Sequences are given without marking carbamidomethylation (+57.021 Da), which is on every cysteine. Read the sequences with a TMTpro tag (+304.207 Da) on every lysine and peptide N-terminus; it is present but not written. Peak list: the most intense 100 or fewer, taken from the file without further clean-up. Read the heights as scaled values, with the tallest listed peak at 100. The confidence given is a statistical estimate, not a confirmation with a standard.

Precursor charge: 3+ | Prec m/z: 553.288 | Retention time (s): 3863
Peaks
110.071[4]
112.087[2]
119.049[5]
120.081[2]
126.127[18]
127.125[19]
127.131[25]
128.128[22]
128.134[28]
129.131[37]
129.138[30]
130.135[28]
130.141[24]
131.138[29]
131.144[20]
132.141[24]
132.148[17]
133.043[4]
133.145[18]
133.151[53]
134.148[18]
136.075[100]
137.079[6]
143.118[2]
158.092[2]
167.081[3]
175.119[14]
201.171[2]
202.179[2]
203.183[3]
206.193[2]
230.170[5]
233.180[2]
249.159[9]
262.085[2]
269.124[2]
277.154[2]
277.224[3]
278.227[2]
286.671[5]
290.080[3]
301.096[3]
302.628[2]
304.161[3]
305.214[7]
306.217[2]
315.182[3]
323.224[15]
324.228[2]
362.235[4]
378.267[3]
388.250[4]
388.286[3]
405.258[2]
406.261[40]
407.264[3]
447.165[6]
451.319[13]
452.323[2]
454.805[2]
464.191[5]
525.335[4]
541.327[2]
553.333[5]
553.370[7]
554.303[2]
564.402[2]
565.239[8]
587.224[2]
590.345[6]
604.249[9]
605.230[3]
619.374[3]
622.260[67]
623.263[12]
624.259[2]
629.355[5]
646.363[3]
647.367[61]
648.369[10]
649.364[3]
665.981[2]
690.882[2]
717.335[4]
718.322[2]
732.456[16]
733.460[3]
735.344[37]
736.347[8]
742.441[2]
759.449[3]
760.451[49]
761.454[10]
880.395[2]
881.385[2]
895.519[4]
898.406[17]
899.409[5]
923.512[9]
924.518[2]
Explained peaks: Y immonium (136.075); y5 (622.260); b4 (647.367); reporter ion (133.151); b5 (760.451); b1 (406.261); y6 (735.344); reporter ion (129.131); reporter ion (129.138); reporter ion (131.138); reporter ion (128.134); reporter ion (130.135); reporter ion (127.131); reporter ion (130.141); reporter ion (132.141); reporter ion (128.128); reporter ion (131.144); reporter ion (127.125); reporter ion (133.145); reporter ion (126.127); reporter ion (134.148); y7 (898.406); reporter ion (132.148); a5 (732.456); y1 (175.119); y5 iso1 (623.263); b4 iso1 (648.369); b5 iso1 (761.454); y5-H2O (604.249); b6 (923.512); internal LY-CO (249.159); y6 iso1 (736.347); y4 (565.239); intact tag (305.214); b3 (590.345); Y immonium iso1 (137.079); y3-NH3 (447.165); y7 iso1 (899.409); b4-H2O (629.355); y3 (464.191); y6-H2O (717.335); C(cam) immonium (133.043); a6 (895.519); y2 (304.161); b1 iso1 (407.264); a5 iso1 (733.460); a1 (378.267); internal CE (290.080); a4 (619.374); y5-NH3 (605.230); internal TC (262.085); b6 iso1 (924.518); y1-NH3 (158.092); y5-H2O 2+ (302.628); internal LY (277.154); b5-H2O (742.441); y7-H2O (880.395); y6-NH3 (718.322); intact tag iso1 (306.217); y7-NH3 (881.385); R-NH3 immonium (112.087)
Match: TPSGLYLGTCER (99%)
Elemental formula: C65[13C]7H117N17[15N]2O23S
Calculated monoisotopic mass: 1656.8466 Da
Intensity explained: 88%
Bond coverage: 10 of 11
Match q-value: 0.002
From protein: Basement membrane-specific heparan sulfate proteoglycan core protein (HSPG2, P98160)

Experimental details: Sample source (organism): Homo sapiens. enzyme=trypsin. Which instrument and fragmentation? Orbitrap Exploris 480 and HCD.